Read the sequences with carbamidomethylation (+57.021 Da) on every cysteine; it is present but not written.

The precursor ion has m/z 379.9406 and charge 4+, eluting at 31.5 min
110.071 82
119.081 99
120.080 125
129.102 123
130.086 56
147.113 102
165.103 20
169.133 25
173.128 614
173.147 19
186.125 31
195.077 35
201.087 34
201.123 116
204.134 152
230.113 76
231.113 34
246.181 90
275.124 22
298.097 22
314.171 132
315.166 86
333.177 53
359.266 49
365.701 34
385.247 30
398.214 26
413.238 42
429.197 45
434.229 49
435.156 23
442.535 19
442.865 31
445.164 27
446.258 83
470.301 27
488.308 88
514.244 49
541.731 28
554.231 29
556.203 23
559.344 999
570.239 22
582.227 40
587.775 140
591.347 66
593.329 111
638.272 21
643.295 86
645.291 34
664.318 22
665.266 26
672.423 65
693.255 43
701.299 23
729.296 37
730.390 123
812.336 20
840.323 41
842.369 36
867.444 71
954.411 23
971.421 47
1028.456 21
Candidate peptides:
1. ITQFCHHFLEGK [confident, 99%]
Error: +2.6 ppm
Bond coverage: 9 of 11
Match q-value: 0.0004
Source protein: Protein disulfide-isomerase (P4hb, P04785)
Taxon: Rattus norvegicus
Order not shown by the fragments: I1-Q3
Explained peaks:
y2+	204.134
y9++	587.775
imm F	120.080
y6+	730.390
y1-H2O+	129.102
y5+	593.329
y1+	147.113
y3-H2O+	315.166
y10-NH3++	643.295
y4+	446.258
imm H	110.071
y7+	867.444
y1-NH3+	130.086
y3+	333.177
y7++	434.229
y8++	514.244
int FCHH	582.227
y6++	365.701
y2-H2O+	186.125
int FCH	445.164
int CHH	435.156

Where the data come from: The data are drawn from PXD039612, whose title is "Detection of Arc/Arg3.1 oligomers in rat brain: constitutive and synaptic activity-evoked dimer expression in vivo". Biological source: Rattus norvegicus. The proteins underwent trypsin digestion. The mass spectrometer used was Orbitrap Exploris 480, with HCD as the fragmentation method.